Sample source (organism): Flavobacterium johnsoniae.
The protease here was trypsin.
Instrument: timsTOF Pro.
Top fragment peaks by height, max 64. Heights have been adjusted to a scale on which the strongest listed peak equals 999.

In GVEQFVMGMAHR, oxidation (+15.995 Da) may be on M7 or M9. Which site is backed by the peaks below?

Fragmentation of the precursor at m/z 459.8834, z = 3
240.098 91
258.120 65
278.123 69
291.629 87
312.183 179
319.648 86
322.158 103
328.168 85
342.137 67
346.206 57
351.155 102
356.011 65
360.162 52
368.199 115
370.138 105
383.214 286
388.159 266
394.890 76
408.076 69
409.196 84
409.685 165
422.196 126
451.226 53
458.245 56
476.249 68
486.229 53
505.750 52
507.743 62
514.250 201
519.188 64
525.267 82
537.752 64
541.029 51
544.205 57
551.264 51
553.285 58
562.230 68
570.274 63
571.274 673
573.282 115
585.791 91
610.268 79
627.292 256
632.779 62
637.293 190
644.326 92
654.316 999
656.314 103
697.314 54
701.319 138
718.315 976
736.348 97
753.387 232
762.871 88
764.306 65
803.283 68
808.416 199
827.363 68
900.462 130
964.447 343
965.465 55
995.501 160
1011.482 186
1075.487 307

The answer is M7, corresponding to GVEQFVM(ox)GMAHR. Localization to M7 is in line with y4 at 514.250 and y5 at 571.274; localization to M9 is not.

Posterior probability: 99%
Fragment annotation: 312.183 -> y2; 383.214 -> y3; 514.250 -> y4; 571.274 -> y5; 718.315 -> y6; 409.196 -> y7++; 964.447 -> y8; 654.316 -> y6-CH4SO; 1075.487 -> y9-NH3